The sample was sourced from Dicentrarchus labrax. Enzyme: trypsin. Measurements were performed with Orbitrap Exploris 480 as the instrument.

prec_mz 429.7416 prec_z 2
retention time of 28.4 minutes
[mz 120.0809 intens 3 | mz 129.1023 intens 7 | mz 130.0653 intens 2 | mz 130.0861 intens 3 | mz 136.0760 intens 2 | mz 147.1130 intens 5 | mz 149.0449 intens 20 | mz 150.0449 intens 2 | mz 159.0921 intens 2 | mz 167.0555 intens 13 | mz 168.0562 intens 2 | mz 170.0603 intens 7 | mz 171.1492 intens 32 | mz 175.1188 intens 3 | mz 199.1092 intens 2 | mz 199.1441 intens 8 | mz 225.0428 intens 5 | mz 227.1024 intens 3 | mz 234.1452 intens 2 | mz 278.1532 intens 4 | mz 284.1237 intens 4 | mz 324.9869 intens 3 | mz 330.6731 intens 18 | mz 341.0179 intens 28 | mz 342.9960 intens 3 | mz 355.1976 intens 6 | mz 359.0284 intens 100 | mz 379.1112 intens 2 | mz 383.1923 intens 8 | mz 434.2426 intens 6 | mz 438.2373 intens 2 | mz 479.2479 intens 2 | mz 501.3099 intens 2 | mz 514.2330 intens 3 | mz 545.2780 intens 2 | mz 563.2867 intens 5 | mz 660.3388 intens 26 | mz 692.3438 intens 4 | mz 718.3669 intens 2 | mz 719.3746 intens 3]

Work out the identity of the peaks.
y1 147.1130, y2 278.1532, y4 434.2426, y5 563.2867, y6 660.3388, y6^2 330.6731, b2 199.1441, y1-H2O 129.1023, y1-NH3 130.0861, y5-H2O 545.2780, a2 171.1492, internal PEG 284.1237, internal VPEG 383.1923, internal PEGVM 514.2330

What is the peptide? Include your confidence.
{"VVPEGVMK": "very strong, 99%"}

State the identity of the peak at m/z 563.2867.
The signal at m/z 563.2867 is annotated y5: the last 5 residues (EGVMK), charge 1+.